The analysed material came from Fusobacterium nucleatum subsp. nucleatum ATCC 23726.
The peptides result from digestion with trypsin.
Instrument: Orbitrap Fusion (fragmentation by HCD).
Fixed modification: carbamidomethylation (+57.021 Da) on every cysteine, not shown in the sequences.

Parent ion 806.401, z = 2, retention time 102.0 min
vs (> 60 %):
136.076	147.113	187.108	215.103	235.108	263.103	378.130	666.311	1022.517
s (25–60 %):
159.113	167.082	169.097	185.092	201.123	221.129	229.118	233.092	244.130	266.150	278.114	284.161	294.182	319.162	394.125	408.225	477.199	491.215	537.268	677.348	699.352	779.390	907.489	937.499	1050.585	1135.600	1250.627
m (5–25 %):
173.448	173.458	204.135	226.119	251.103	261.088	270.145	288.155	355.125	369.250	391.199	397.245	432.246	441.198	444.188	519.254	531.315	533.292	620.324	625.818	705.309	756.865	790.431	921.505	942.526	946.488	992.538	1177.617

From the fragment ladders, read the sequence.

Precursor m/z = 806.401, charge = 2+, neutral mass = 1610.787 Da.

y series from the C-terminal end, starting value H2O + H+ (19.018):
y1 147.113: +128.095 = K
y2 294.182: +147.069 = F
y3 408.225: +114.043 = N
y4 537.268: +129.043 = E
y5 666.311: +129.043 = E
y6 779.390: +113.079 = L/I
y7 907.489: +128.099 = K
y8 1022.517: +115.028 = D
y9 1135.600: +113.083 = L/I
y10 1250.627: +115.027 = D
Gap from the last y ion to MH+: 361.17 = a gap (residues unknown)

b ladder, starting at 1.007 for a proton, read from the N-terminus:
b2 215.103: +214.096 = a gap consistent with D + V
b4 477.199: +262.096 = a gap consistent with D + F, or M + M
b6 705.309: +228.110 = a gap consistent with D + L/I, or E + V, or M + P
b8 946.488: +241.179 = a gap consistent with K + L/I

Joining the ladders at b 215.103 and y 1250.627: 147.07 = F

Combined: <214.096>FDLDKLEENFK. These steps give only the mass of each gap. I and L are not distinguished.

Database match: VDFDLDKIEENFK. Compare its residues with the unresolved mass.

- VD: calculated 214.095, observed 214.096
The whole peptide comes to 1610.783 Da, against 1610.787 measured.

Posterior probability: 0.99
Annotation: y(1) (147.113); y(2) (294.182); y(3) (408.225); y(4) (537.268); y(5) (666.311); y(6) (779.390); y(7) (907.489); y(8) (1022.517); y(9) (1135.600); y(10) (1250.627); y(10)^2 (625.818); y(11)^2 (699.352); y(12)^2 (756.865); b(2) (215.103); b(4) (477.199); b(6) (705.309); b(8) (946.488); y(3)-NH3 (391.199); y(4)-H2O (519.254); a(2) (187.108); internal DFD (378.130); internal DFDL (491.215)